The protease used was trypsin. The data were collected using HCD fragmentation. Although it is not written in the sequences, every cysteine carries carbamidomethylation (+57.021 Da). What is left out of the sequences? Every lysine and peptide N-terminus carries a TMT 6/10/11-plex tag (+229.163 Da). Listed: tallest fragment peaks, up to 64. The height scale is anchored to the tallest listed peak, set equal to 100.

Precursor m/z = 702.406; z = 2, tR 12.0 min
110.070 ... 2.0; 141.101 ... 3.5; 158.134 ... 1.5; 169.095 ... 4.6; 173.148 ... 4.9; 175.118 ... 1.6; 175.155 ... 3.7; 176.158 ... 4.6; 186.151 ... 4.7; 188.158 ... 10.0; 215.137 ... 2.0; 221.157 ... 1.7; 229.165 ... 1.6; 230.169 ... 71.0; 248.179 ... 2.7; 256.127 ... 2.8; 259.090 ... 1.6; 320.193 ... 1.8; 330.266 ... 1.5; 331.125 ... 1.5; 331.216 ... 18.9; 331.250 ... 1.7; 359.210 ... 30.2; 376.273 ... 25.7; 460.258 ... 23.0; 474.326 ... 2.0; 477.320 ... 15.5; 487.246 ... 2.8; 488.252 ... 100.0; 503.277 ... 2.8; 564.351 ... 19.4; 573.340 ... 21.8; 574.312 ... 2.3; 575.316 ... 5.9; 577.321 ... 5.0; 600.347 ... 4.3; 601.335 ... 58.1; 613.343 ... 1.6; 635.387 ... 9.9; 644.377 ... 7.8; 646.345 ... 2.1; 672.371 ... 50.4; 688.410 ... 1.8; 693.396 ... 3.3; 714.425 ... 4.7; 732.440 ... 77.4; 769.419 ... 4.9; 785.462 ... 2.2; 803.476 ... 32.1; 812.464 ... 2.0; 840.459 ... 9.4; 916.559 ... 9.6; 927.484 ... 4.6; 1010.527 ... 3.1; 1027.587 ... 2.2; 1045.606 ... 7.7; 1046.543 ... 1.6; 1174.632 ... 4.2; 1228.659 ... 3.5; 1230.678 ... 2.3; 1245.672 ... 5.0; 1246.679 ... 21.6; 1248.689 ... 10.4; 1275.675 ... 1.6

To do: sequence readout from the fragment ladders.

The uncharged mass of the precursor at m/z 702.406 (2+) is 1402.797 Da.

y series, C-terminal end first, starting from the mass of water plus a proton (19.018):
y1 376.273: +357.255 = K(+229.16)
y2 477.320: +101.047 = T
y3 564.351: +87.031 = S
y4 635.387: +71.036 = A
y5 732.440: +97.053 = P
y6 803.476: +71.036 = A
y7 916.559: +113.083 = L/I
y8 1045.606: +129.047 = E
From the final y ion to the full peptide (MH+): 358.20 = E with the terminal +229.16

b ladder as read from the N-terminus, with a proton (1.007) as the base:
b1 359.210: +358.203 = E with the terminal +229.16
b2 488.252: +129.042 = E
b3 601.335: +113.083 = L/I
b4 672.371: +71.036 = A
b5 769.419: +97.048 = P
b6 840.459: +71.040 = A
b7 927.484: +87.025 = S
From: last b ion; to: whole peptide (MH+ - H2O); difference: 458.31 = maybe K(+229.16) + T; order not shown

The peptide comes out as EEIAPASTK, calculated mass 1402.807 Da. Telling L from I takes more than these masses.

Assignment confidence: near certain
Peak labels:
376.273,y1
477.320,y2
564.351,y3
635.387,y4
732.440,y5
803.476,y6
916.559,y7
1045.606,y8
359.210,b1
488.252,b2
601.335,b3
672.371,b4
769.419,b5
840.459,b6
927.484,b7
714.425,y5-H2O
785.462,y6-H2O
1027.587,y8-H2O
1010.527,b8-H2O
331.216,a1
460.258,a2
573.340,a3
644.377,a4
812.464,a6
693.396,precursor-H2O(2+)
141.101,int AP-CO
169.095,int AP
256.127,int PAS
230.169,cleaved tag